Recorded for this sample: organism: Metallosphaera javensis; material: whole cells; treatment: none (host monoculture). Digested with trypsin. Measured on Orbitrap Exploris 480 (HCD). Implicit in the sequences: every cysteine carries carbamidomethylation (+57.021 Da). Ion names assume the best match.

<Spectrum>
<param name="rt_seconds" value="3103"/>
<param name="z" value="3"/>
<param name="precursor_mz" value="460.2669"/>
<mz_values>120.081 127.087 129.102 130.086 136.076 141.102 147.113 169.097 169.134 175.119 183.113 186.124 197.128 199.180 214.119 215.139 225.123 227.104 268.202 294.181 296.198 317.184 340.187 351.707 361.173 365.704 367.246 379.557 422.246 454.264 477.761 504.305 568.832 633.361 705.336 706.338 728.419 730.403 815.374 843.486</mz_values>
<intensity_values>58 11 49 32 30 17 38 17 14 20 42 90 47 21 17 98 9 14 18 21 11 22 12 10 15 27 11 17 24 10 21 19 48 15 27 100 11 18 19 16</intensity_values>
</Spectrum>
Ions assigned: y(1) +K = 147.11; y(2) +F = 294.18; y(5) +PEL = 633.36; y(5)++ = 317.18; y(9)++ = 568.83; y(9)+++ = 379.56; b(3) +ELP = 340.19; b(7) = 843.49; b(7)++ = 422.25; y(1)-H2O = 129.10; y(1)-NH3 = 130.09; b(2)-H2O = 225.12; b(6)-H2O = 728.42; b(8)-H2O++ = 477.76; a(2) = 215.14; prec-H2O+++ = 454.26; int. PLR = 367.25; int. PLRH = 504.31; int. PLRHPE = 730.40; immonium F = 120.08
Sequence: ELPLRHPELFK [0.99]
Modified residues: none
Formula: C65H103N17O16
Calculated monoisotopic mass: 1377.7769 Da
Intensity explained: 49%
Bonds covered: 6 of 10
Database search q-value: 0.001
Observed mass: 1377.779 Da
Peptide ends: one end was not made by the enzyme